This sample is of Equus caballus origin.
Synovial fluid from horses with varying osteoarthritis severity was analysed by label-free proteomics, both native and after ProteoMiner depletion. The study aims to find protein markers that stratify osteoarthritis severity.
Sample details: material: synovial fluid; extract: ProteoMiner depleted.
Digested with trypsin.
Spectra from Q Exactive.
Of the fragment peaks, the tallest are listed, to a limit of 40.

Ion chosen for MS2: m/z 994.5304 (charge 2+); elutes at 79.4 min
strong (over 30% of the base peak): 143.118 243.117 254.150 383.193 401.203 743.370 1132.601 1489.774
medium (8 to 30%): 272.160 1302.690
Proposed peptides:
1. (+57.02)-ITEVWGIPSPIDTVFTR [tentative, 40%]
Peak labels:
143.118: a1
254.150: b2-H2O
272.160: b2
383.193: b3-H2O
401.203: b3
743.370: b6
1132.601: y10
1302.690: y12